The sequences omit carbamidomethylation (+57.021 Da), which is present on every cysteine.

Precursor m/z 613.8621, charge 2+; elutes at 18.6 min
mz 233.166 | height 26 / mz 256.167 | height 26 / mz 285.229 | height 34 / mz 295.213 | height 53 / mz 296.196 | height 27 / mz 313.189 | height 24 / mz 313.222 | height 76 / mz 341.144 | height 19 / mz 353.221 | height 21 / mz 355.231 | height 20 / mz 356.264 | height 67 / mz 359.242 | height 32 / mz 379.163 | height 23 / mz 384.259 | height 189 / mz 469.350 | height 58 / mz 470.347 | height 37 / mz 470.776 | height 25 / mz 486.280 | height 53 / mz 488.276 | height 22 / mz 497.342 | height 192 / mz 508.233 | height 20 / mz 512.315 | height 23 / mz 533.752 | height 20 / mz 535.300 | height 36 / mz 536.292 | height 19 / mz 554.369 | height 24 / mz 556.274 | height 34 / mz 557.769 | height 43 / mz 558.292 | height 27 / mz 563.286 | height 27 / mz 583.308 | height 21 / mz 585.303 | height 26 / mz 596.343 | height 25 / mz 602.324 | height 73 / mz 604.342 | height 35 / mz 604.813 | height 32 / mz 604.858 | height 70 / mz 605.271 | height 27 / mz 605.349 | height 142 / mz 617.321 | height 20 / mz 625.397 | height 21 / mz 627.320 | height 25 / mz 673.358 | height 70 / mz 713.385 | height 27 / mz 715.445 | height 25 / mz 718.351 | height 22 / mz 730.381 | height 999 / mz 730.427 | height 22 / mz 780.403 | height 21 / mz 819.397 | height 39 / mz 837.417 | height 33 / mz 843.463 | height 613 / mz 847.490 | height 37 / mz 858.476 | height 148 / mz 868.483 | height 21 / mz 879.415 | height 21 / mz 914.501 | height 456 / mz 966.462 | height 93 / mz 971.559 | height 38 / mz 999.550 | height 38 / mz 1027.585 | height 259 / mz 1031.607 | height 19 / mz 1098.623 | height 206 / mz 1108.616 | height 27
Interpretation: KALAIGANEAIR
Probability: 99%
Could also be: none close
Formula: C53H95N17O16 | Bonds covered: 9 of 11 | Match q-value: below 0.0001 | Observed mass: 1225.710 Da | Order not fixed by the main ion series: A10-R12
Fragment matches:
mz 233.166 | height 26 | id unknown / mz 256.167 | height 26 | id ALA internal / mz 285.229 | height 34 | id a3 / mz 295.213 | height 53 | id b3-H2O / mz 296.196 | height 27 | id b3-NH3 / mz 313.189 | height 24 | id unknown / mz 313.222 | height 76 | id b3 / mz 341.144 | height 19 | id unknown / mz 353.221 | height 21 | id unknown / mz 355.231 | height 20 | id LAIG internal / mz 356.264 | height 67 | id a4 / mz 359.242 | height 32 | id y3 / mz 379.163 | height 23 | id unknown / mz 384.259 | height 189 | id b4 / mz 469.350 | height 58 | id a5 / mz 470.347 | height 37 | id unknown / mz 470.776 | height 25 | id unknown / mz 486.280 | height 53 | id unknown / mz 488.276 | height 22 | id y4 / mz 497.342 | height 192 | id b5 / mz 508.233 | height 20 | id unknown / mz 512.315 | height 23 | id unknown / mz 533.752 | height 20 | id unknown / mz 535.300 | height 36 | id unknown / mz 536.292 | height 19 | id unknown / mz 554.369 | height 24 | id b6 / mz 556.274 | height 34 | id unknown / mz 557.769 | height 43 | id unknown / mz 558.292 | height 27 | id unknown / mz 563.286 | height 27 | id unknown / mz 583.308 | height 21 | id unknown / mz 585.303 | height 26 | id y5-NH3 / mz 596.343 | height 25 | id unknown / mz 602.324 | height 73 | id y5 / mz 604.342 | height 35 | id unknown / mz 604.813 | height 32 | id unknown / mz 604.858 | height 70 | id precursor-H2O²⁺ / mz 605.271 | height 27 | id unknown / mz 605.349 | height 142 | id precursor-NH3²⁺ / mz 617.321 | height 20 | id unknown / mz 625.397 | height 21 | id b7 / mz 627.320 | height 25 | id unknown / mz 673.358 | height 70 | id y6 / mz 713.385 | height 27 | id unknown / mz 715.445 | height 25 | id unknown / mz 718.351 | height 22 | id unknown / mz 730.381 | height 999 | id y7 / mz 730.427 | height 22 | id unknown / mz 780.403 | height 21 | id unknown / mz 819.397 | height 39 | id unknown / mz 837.417 | height 33 | id unknown / mz 843.463 | height 613 | id y8 / mz 847.490 | height 37 | id unknown / mz 858.476 | height 148 | id unknown / mz 868.483 | height 21 | id b9 / mz 879.415 | height 21 | id unknown / mz 914.501 | height 456 | id y9 / mz 966.462 | height 93 | id unknown / mz 971.559 | height 38 | id unknown / mz 999.550 | height 38 | id unknown / mz 1027.585 | height 259 | id y10 / mz 1031.607 | height 19 | id unknown / mz 1098.623 | height 206 | id y11 / mz 1108.616 | height 27 | id unknown

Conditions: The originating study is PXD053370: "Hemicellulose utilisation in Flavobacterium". Organism: Flavobacterium sp. F52. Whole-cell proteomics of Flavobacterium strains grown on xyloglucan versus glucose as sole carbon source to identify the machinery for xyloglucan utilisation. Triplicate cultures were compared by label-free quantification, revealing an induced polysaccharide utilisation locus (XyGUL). Recorded for this sample: strain: DSM2064 (UW101); material: whole cells; medium: minimal A medium with xyloglucan. Enzyme used for proteolysis: trypsin. Tandem mass spectra were obtained on Orbitrap Fusion.